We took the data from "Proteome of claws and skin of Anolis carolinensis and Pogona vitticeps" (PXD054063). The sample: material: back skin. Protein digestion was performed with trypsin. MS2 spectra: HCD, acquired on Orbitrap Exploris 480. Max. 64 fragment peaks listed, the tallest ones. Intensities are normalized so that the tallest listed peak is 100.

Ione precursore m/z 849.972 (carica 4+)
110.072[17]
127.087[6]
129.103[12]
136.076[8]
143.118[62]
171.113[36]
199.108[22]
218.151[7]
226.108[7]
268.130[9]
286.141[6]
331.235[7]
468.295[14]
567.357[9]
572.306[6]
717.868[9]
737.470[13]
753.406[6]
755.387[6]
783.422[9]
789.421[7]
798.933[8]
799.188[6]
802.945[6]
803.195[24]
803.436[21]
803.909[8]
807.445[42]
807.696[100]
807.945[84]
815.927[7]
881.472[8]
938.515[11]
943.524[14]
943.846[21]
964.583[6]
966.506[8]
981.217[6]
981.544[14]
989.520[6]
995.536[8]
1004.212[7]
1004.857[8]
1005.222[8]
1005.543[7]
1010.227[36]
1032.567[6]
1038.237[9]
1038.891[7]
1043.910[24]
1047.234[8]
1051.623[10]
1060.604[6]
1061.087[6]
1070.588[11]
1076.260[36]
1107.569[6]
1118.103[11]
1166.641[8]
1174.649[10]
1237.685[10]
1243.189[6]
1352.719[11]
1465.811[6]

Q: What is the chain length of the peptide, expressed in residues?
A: 32 amino acid residues.

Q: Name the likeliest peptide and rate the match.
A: GLPTSLTELHLDGNKINKLDADSLNGLVHLAK (99%)

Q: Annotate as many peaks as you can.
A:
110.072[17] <immonium H>
127.087[6] <unassigned>
129.103[12] <y1-18>
136.076[8] <unassigned>
143.118[62] <a2>
171.113[36] <b2>
199.108[22] <unassigned>
218.151[7] <y2>
226.108[7] <unassigned>
268.130[9] <internal PTS-18>
286.141[6] <internal PTS>
331.235[7] <y3>
468.295[14] <y4>
567.357[9] <y5>
572.306[6] <unassigned>
717.868[9] <unassigned>
737.470[13] <y7>
753.406[6] <unassigned>
755.387[6] <unassigned>
783.422[9] <y22^3>
789.421[7] <unassigned>
798.933[8] <unassigned>
799.188[6] <unassigned>
802.945[6] <unassigned>
803.195[24] <unassigned>
803.436[21] <unassigned>
803.909[8] <unassigned>
807.445[42] <y30^4>
807.696[100] <y30^4 13C>
807.945[84] <y30^4 13C2>
815.927[7] <unassigned>
881.472[8] <unassigned>
938.515[11] <unassigned>
943.524[14] <y26^3>
943.846[21] <unassigned>
964.583[6] <y9>
966.506[8] <unassigned>
981.217[6] <y27^3>
981.544[14] <y27^3 13C>
989.520[6] <unassigned>
995.536[8] <unassigned>
1004.212[7] <unassigned>
1004.857[8] <unassigned>
1005.222[8] <unassigned>
1005.543[7] <unassigned>
1010.227[36] <y28^3>
1032.567[6] <unassigned>
1038.237[9] <unassigned>
1038.891[7] <unassigned>
1043.910[24] <y29^3>
1047.234[8] <unassigned>
1051.623[10] <y10>
1060.604[6] <y20^2>
1061.087[6] <unassigned>
1070.588[11] <unassigned>
1076.260[36] <y30^3>
1107.569[6] <unassigned>
1118.103[11] <y21^2>
1166.641[8] <y11>
1174.649[10] <y22^2>
1237.685[10] <y12>
1243.189[6] <y23^2>
1352.719[11] <y13>
1465.811[6] <y14>